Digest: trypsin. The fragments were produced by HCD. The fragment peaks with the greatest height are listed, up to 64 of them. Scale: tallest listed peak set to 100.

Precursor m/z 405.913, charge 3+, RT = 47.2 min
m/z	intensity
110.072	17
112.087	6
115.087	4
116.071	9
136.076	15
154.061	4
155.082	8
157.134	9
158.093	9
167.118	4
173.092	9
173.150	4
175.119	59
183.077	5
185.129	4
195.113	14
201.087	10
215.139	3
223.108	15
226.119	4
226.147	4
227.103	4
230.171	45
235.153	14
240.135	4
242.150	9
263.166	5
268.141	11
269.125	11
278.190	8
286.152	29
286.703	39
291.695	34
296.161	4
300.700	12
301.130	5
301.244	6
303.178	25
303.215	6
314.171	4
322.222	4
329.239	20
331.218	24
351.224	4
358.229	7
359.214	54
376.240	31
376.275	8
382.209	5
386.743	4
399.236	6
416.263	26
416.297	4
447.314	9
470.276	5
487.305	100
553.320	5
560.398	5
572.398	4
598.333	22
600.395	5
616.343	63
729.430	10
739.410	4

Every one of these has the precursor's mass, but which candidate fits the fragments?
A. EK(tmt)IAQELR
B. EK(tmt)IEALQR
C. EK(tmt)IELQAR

B. Compare the matched b and y ions: 6 for A, 8 for B and 6 for C.

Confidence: almost certain
What each peak is:
112.09,immonium R-17
157.13,int AL-28
158.09,y1-17
173.09,int EA-28
175.12,y1
183.08,int EA-18
185.13,int AL
201.09,int EA
230.17,tag ion
235.15,b2-18^2+
242.15,int LQ
286.15,y2-17
291.70,b3-18^2+
296.16,int IEA-18
300.70,b3^2+
303.18,y2
314.17,int IEA
399.24,y3-17
416.26,y3
487.31,b2
572.40,a3
598.33,y5-18
600.40,b3
616.34,y5
729.43,b4